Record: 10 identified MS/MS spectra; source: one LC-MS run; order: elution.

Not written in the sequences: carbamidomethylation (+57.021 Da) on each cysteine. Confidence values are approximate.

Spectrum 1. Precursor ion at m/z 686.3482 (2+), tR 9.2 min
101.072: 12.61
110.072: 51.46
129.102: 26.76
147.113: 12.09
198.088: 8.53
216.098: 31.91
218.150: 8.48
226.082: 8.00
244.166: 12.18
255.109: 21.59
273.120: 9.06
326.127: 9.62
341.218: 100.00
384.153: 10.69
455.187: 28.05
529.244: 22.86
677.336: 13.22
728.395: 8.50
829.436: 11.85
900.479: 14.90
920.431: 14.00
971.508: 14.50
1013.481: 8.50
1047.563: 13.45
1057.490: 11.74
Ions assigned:
147.113: y1
244.166: y2
341.218: y3
728.395: y8
829.436: y9
900.479: y10
971.508: y11
273.120: b3
129.102: y1-H2O
255.109: b3-H2O
384.153: b4-NH3
455.187: b5-NH3
101.072: a1
677.336: precursor-H2O^2+
198.088: int SQ-H2O
216.098: int SQ
Putative peptide: QGSQAATGASTAPPK
Assignment confidence: 0.98

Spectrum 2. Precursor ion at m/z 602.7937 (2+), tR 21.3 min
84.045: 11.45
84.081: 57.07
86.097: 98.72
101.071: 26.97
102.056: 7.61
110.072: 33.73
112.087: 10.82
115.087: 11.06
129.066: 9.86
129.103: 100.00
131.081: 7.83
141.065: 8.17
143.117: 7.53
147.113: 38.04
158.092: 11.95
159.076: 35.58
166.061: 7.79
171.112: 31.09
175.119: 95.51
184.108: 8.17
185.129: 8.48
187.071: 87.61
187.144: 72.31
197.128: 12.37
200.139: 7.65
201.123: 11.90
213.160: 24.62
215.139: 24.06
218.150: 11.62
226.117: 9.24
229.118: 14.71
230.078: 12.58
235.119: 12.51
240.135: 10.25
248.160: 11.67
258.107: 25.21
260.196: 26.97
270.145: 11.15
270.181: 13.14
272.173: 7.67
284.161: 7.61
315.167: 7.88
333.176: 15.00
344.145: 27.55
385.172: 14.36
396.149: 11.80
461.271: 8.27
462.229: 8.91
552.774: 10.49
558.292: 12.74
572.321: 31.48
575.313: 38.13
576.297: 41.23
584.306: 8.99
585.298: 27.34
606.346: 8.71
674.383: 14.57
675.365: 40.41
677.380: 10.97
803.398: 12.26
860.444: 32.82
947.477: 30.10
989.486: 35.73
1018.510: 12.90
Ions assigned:
175.119: y1
462.229: y4
575.313: y5
674.383: y6
860.444: y8
947.477: y9
1018.510: y10
187.071: b2
258.107: b3
158.092: y1-NH3
558.292: y5-NH3
159.076: a2
84.045: imm. E-H2O
86.097: imm. L/I
102.056: imm. E
112.087: imm. R-NH3
Putative peptide: GEASGEVLASER
Assignment confidence: 0.99

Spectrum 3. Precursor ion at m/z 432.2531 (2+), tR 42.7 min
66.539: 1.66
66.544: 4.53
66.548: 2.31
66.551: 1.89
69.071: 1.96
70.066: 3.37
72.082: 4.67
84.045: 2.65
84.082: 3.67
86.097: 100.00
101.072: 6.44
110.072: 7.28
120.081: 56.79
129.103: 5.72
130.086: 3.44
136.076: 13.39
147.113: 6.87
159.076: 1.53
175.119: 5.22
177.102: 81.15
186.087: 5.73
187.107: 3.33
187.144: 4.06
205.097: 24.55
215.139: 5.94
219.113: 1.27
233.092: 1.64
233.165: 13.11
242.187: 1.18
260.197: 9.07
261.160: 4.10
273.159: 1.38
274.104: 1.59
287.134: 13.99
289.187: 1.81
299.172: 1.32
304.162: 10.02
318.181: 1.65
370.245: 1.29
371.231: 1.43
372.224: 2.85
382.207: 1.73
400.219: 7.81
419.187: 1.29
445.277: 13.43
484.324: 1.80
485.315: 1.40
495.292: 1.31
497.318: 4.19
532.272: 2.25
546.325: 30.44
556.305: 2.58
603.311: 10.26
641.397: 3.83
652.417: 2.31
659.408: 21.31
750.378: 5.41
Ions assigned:
147.113: y1
260.197: y2
445.277: y4
546.325: y5
659.408: y6
205.097: b2
318.181: b3
129.103: y1-H2O
130.086: y1-NH3
242.187: y2-H2O
370.245: y3-H2O
371.231: y3-NH3
641.397: y6-H2O
177.102: a2
159.076: int TG
186.087: int GQ
187.144: int LT-CO
215.139: int LT
233.165: int FL-CO
261.160: int FL
287.134: int TGQ
299.172: int GQI
400.219: int LTGQ
84.045: imm. Q-NH3
84.082: imm. K-NH3
86.097: imm. L/I
101.072: imm. Q
120.081: imm. F
Putative peptide: GFLTGQIK
Assignment confidence: 0.99

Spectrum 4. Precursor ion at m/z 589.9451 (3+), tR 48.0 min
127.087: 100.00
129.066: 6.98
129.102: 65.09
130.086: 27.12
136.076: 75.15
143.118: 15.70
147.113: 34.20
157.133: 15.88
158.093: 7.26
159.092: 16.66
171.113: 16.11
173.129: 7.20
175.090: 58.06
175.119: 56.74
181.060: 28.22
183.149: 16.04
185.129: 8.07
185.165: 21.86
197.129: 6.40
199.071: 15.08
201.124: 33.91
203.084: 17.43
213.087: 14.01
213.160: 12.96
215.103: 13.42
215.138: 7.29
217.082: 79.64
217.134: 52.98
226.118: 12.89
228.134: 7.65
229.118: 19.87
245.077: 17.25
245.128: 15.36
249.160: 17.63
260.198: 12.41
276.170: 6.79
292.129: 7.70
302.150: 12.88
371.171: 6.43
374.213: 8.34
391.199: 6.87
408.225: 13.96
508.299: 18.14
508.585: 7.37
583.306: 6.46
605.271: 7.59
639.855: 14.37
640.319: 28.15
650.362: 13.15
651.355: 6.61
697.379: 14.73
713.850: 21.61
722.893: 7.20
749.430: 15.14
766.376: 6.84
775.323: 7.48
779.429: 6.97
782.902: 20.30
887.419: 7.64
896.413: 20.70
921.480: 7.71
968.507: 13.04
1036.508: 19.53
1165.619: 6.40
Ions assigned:
147.113: y1
408.225: y3
650.362: y5
749.430: y6
921.480: y8
1036.508: y9
640.319: y12^2+
713.850: y13^2+
508.585: y14^3+
245.077: b2
129.102: y1-H2O
130.086: y1-NH3
276.170: y2-H2O
391.199: y3-NH3
217.082: a2
292.129: int FGS
302.150: int PFG
Putative peptide: DEPFGSVDGDVNKNFK
Assignment confidence: 0.99

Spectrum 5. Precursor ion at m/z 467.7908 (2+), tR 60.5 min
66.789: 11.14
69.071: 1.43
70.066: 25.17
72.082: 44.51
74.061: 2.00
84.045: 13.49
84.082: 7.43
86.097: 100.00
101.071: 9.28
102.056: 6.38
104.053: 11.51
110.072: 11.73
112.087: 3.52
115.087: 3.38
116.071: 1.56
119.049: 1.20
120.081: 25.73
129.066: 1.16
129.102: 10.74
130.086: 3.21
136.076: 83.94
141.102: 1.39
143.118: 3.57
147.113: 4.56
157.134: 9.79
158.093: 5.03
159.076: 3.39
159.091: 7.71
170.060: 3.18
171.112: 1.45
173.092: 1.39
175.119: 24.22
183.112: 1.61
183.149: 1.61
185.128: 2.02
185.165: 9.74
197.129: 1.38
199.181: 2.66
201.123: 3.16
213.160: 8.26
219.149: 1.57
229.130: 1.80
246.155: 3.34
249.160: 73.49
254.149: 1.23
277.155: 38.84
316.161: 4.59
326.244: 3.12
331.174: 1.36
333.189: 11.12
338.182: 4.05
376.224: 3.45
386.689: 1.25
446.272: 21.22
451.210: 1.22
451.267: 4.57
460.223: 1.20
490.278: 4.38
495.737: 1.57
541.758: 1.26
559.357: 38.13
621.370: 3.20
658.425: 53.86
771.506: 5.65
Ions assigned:
175.119: y1
246.155: y2
333.189: y3
446.272: y4
559.357: y5
658.425: y6
771.506: y7
277.155: b2
376.224: b3
158.093: y1-NH3
229.130: y2-NH3
316.161: y3-NH3
249.160: a2
159.076: int SA
183.112: int LS-H2O
185.165: int LV-CO
201.123: int LS
213.160: int LV
326.244: int LVL
72.082: imm. V
86.097: imm. L/I
112.087: imm. R-NH3
136.076: imm. Y
Putative peptide: YLVLLSAR
Assignment confidence: 0.99

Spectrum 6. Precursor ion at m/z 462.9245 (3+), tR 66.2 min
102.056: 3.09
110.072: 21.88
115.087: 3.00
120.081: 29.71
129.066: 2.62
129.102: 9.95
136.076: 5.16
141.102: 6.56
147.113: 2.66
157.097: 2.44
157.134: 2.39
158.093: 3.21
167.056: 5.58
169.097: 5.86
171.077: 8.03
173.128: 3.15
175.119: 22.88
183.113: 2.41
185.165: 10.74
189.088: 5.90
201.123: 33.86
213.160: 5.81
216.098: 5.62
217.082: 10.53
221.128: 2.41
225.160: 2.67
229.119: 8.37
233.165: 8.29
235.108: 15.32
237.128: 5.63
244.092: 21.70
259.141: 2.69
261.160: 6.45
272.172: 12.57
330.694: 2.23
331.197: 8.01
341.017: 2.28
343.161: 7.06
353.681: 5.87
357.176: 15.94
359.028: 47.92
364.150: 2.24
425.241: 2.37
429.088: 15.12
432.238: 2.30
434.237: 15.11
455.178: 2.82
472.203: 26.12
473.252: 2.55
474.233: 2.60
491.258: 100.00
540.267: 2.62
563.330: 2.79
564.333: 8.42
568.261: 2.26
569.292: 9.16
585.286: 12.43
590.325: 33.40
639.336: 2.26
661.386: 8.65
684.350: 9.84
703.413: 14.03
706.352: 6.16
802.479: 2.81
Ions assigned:
175.119: y1
434.237: y4
491.258: y5
590.325: y6
703.413: y7
802.479: y8
229.119: b2
343.161: b3
472.203: b4
585.286: b5
684.350: b6
158.093: y1-NH3
259.141: y2-NH3
473.252: y5-H2O
474.233: y5-NH3
237.128: y5-H2O^2+
455.178: b4-NH3
568.261: b5-NH3
201.123: a2
129.102: int VG-CO
157.097: int VG
185.165: int IV-CO
213.160: int IV
216.098: int GGT
244.092: int NE
357.176: int LNE
102.056: imm. E
Putative peptide: DLNEIVLVGGTTR
Assignment confidence: 0.99

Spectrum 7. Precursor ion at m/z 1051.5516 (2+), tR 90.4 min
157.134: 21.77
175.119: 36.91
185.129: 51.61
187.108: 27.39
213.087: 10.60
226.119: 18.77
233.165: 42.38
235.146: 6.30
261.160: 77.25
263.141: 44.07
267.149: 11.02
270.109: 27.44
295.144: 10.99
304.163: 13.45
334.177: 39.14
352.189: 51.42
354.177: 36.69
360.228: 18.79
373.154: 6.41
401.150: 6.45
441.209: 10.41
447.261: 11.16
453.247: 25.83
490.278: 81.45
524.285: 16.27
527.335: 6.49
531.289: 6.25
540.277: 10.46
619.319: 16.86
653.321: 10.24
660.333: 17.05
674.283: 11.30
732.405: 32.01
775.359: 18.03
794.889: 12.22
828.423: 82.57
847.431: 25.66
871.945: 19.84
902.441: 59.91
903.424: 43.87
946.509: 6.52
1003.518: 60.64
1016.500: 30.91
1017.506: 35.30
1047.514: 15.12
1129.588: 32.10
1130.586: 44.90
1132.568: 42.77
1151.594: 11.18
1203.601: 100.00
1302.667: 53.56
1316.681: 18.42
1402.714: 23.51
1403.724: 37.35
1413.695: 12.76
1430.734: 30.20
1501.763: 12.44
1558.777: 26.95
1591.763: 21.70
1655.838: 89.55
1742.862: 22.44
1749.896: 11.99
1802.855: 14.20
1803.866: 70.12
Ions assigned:
175.119: y1
490.278: y4
619.319: y5
732.405: y6
847.431: y7
1003.518: y9
1132.568: y10
1203.601: y11
1302.667: y12
1430.734: y13
1501.763: y14
1558.777: y15
1655.838: y16
828.423: y16^2+
1742.862: y17
871.945: y17^2+
261.160: b2
360.228: b3
447.261: b4
1413.695: y13-NH3
233.165: a2
187.108: int VS
226.119: int PGA
334.177: int FVS
354.177: int PGAQ
453.247: int PGAQV
524.285: int PGAQVA
Putative peptide: LFVSPGAQVAEGVDLEPFAR
Assignment confidence: 0.99

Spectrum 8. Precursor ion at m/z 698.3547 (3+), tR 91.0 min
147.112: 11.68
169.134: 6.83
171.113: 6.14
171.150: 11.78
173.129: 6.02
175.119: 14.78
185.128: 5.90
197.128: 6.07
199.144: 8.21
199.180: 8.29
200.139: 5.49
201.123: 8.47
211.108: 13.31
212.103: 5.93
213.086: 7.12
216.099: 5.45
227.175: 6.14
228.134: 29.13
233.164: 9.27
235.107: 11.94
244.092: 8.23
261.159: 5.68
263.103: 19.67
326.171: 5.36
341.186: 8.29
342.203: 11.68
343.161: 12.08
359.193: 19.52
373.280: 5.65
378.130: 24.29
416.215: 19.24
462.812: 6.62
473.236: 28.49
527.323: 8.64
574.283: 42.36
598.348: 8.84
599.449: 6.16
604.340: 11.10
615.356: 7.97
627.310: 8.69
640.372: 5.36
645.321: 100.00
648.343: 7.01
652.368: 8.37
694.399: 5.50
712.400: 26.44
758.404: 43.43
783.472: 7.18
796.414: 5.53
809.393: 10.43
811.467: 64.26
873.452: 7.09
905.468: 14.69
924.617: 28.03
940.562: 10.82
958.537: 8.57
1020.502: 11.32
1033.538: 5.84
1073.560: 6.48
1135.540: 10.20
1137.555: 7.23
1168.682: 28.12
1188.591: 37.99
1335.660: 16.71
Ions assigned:
147.112: y1
359.193: y3
416.215: y4
473.236: y5
574.283: y6
645.321: y7
758.404: y8
905.468: y9
1020.502: y10
527.323: b5
712.400: b8
811.467: b9
958.537: b10
1073.560: b11
1188.591: b12
1335.660: b13
341.186: y3-H2O
627.310: y7-H2O
783.472: a9
171.113: int GL
185.128: int IA
199.180: int LL-CO
212.103: int GGP
213.086: int PD
216.099: int TGG
227.175: int LL
233.164: int FI-CO
235.107: int FD-CO
244.092: int DAG
261.159: int FI
263.103: int FD
342.203: int LLD
378.130: int FDD
Putative peptide: KGLLDAGGVFDDFIATGGPDK
Assignment confidence: 0.99
Likely co-fragmented peptide: VQDEPEVLLLLK (2+), giving b2 228.134, b3 343.161, y3 373.280, y5 599.449, y8 924.617, y10 1168.682

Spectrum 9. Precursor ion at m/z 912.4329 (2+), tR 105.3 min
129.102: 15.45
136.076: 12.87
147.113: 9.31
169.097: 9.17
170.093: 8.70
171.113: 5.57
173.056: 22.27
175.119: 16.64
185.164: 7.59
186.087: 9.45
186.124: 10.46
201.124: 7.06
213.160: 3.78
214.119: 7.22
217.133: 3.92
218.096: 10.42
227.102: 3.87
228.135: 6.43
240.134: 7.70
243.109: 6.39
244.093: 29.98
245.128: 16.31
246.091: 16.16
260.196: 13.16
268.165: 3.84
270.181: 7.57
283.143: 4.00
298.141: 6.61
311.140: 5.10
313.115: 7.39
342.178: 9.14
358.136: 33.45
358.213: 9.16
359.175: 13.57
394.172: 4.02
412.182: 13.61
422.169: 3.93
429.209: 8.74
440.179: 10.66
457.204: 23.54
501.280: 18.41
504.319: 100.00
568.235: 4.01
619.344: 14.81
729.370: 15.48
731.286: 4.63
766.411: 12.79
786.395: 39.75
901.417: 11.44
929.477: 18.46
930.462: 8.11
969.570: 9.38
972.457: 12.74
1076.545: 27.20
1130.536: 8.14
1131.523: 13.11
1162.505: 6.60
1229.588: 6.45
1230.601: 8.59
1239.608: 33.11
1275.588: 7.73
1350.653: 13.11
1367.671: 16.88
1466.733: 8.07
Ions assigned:
147.113: y1
260.196: y2
504.319: y4
619.344: y5
766.411: y6
929.477: y7
1076.545: y8
1239.608: y9
1367.671: y10
1466.733: y11
173.056: b2
244.093: b3
358.136: b4
457.204: b5
129.102: y1-H2O
1350.653: y10-NH3
440.179: b5-NH3
568.235: b6-NH3
429.209: a5
186.087: int AN
186.124: int NV-CO
214.119: int NV
217.133: int PF-CO
228.135: int VQ
243.109: int GAN
245.128: int PF
283.143: int YF-CO
311.140: int YF
342.178: int NVQ
358.213: int PFL
136.076: imm. Y
Putative peptide: DGANVQYFYFDPFLK
Assignment confidence: 0.99

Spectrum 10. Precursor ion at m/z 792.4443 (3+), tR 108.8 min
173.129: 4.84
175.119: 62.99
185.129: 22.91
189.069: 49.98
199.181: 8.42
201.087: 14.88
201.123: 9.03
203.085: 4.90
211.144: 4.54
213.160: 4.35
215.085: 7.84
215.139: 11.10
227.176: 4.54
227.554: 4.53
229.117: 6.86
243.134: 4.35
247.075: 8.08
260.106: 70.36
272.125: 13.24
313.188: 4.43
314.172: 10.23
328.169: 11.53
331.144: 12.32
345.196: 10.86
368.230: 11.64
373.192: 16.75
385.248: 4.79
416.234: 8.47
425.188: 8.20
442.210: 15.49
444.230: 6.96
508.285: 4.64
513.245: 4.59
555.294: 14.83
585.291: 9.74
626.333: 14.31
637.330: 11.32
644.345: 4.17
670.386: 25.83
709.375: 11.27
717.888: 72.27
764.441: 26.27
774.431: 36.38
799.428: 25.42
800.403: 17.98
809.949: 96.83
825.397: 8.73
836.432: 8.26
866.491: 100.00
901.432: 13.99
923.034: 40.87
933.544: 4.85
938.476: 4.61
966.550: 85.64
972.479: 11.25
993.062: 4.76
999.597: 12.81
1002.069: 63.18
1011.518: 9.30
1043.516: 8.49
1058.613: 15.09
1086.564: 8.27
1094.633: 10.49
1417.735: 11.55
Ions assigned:
175.119: y1
670.386: y6
799.428: y7
1011.518: y9
717.888: y13^2+
774.431: y14^2+
809.949: y15^2+
866.491: y16^2+
923.034: y17^2+
966.550: y18^2+
1002.069: y19^2+
1058.613: y20^2+
189.069: b2
260.106: b3
373.192: b4
444.230: b5
644.345: b7
1417.735: y13-NH3
709.375: y13-NH3^2+
993.062: y19-H2O^2+
513.245: b6-H2O
626.333: b7-H2O
345.196: a4
416.234: a5
173.129: int SL-CO
185.129: int AL
199.181: int LL-CO
201.123: int SL
203.085: int MA
211.144: int IP
213.160: int LV
227.176: int LL
Putative peptide: GMALASLLAIPGLRPDEPALVDR
Assignment confidence: 0.99

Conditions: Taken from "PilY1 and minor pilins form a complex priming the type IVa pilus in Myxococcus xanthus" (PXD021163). Sample: Myxococcus xanthus DK 1622. Experimental condition: strain: DK1622 derivative. The peptides result from digestion with trypsin. Data were collected on Q Exactive.